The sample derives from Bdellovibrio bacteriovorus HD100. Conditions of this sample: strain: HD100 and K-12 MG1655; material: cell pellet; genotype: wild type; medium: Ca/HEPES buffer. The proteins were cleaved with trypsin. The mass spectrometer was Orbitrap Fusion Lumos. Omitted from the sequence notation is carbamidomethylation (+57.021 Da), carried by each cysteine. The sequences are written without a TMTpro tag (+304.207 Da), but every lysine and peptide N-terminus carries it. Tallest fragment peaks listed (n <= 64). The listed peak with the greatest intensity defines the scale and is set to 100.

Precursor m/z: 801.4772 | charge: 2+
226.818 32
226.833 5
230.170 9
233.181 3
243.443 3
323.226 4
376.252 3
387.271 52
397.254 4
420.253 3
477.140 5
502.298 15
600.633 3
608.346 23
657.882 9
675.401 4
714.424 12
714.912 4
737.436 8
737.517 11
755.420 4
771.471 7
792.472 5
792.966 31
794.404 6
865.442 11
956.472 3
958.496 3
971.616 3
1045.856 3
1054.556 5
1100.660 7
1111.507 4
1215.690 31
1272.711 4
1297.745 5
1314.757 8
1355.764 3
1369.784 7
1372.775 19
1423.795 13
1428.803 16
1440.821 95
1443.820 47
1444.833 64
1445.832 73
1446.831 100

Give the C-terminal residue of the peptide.
Arginine (R)

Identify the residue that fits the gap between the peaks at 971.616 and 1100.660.
Observed difference: 129.044. Matching residue: glutamate (E). Residue mass: 129.043.

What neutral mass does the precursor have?
(m/z − 1.00728) × 2 = 1600.940 Da.

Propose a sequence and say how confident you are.
KAYEDVIR
Certainty: 99%
Close rivals: none

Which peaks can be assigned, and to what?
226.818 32 ?
226.833 5 ?
230.170 9 ?
233.181 3 ?
243.443 3 ?
323.226 4 ?
376.252 3 ?
387.271 52 y3
397.254 4 ?
420.253 3 ?
477.140 5 ?
502.298 15 y4
600.633 3 ?
608.346 23 b5++
657.882 9 b6++
675.401 4 ?
714.424 12 b7++
714.912 4 ?
737.436 8 ?
737.517 11 b1
755.420 4 ?
771.471 7 ?
792.472 5 parent-H2O++
792.966 31 parent-NH3++
794.404 6 y6
865.442 11 y7
956.472 3 ?
958.496 3 ?
971.616 3 b3
1045.856 3 ?
1054.556 5 ?
1100.660 7 b4
1111.507 4 ?
1215.690 31 b5
1272.711 4 ?
1297.745 5 ?
1314.757 8 b6
1355.764 3 ?
1369.784 7 ?
1372.775 19 ?
1423.795 13 ?
1428.803 16 ?
1440.821 95 ?
1443.820 47 ?
1444.833 64 ?
1445.832 73 ?
1446.831 100 ?

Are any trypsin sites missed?
1 in total, after K1.

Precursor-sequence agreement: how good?
Calculated m/z: 801.4790; error: -2.2 ppm.

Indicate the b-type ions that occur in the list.
b1, b3, b4, b5, b6 and b7.

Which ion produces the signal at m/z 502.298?
m/z 502.298 is y4: the last 4 residues (DVIR), charge 1+.